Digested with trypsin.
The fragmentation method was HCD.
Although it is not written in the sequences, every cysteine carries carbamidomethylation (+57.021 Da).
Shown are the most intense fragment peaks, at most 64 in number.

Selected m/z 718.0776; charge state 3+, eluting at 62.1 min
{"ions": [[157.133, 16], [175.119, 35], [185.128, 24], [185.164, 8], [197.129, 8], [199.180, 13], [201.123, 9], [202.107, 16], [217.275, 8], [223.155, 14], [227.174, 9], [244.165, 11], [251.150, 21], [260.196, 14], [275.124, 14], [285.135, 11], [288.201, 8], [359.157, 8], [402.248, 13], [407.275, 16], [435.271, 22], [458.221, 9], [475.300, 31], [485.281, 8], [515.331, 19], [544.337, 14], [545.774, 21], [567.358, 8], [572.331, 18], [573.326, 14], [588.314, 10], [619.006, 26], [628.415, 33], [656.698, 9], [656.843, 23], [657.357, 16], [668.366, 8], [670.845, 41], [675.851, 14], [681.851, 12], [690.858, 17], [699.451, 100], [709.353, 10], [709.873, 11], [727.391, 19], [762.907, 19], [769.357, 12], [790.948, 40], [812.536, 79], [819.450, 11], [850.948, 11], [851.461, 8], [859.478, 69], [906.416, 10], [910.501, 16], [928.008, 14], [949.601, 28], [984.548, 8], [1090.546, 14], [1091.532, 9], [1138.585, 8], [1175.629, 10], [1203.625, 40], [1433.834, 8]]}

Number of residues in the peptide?
Residue count: 19.

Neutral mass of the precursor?
M = (m/z − 1.00728) × 3 = 2151.211 Da.

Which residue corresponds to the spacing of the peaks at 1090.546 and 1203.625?
The step is 113.079; leucine or isoleucine (L/I) has residue mass 113.084 and matches it.

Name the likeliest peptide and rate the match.
ALLHHFGQEGLHLALLVQR
Confidence: very strong
Alternatives: none found

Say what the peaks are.
a2 (157.133) | y1 (175.119) | b2 (185.128) | int(LL-CO) (199.180) | int(LH-CO) (223.155) | int(LL) (227.174) | int(LH) (251.150) | int(HH) (275.124) | int(HF) (285.135) | y3 (402.248) | a4 (407.275) | b4 (435.271) | y8++ (475.300) | y4 (515.331) | a5 (544.337) | b10++ (545.774) | b5 (572.331) | y16+++ (619.006) | y5 (628.415) | y17+++ (656.698) | b12++ (670.845) | y6 (699.451) | b13++ (727.391) | b14++ (762.907) | y14++ (790.948) | y7 (812.536) | b15++ (819.450) | y15++ (859.478) | y16++ (928.008) | y8 (949.601) | y17++ (984.548) | b10 (1090.546) | a11 (1175.629) | b11 (1203.625) | y13 (1433.834)